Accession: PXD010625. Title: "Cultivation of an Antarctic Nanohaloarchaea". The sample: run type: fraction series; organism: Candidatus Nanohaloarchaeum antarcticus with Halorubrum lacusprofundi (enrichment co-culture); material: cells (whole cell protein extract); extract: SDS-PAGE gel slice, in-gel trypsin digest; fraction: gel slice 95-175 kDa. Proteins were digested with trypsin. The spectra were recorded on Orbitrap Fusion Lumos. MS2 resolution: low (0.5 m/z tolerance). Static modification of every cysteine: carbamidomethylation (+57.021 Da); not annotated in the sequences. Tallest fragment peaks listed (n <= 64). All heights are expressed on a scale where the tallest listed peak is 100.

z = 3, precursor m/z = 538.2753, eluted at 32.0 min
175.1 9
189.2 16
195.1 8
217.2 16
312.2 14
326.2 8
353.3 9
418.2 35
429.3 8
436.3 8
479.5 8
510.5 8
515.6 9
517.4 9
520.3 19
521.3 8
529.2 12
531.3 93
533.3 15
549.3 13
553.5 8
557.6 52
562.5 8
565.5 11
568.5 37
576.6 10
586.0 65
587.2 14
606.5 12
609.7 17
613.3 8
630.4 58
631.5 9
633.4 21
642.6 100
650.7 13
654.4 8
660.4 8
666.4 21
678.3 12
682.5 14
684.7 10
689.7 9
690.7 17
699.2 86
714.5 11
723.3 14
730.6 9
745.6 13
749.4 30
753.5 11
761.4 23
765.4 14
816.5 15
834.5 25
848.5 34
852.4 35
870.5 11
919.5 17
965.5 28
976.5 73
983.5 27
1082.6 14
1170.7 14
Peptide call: DTIIGHGASMVLNER (confident)
Modifications: none
Order not shown by the fragments: N13-E14
Fragment ions:
642.6 → y12(2+)
531.3 → y4
699.2 → y13(2+)
976.5 → y9
586.0 → y11(2+)
630.4 → y5
557.6 → y10(2+)
852.4 → b9
418.2 → y3
848.5 → y7
749.4 → y14(2+)
965.5 → b10-18
983.5 → b10
834.5 → b9-18
761.4 → y6
633.4 → y12-18(2+)
919.5 → y8
189.2 → a2
217.2 → b2
312.2 → b3-18
765.4 → b8
1082.6 → b11
1170.7 → y11
631.5 → y5 13C
175.1 → y1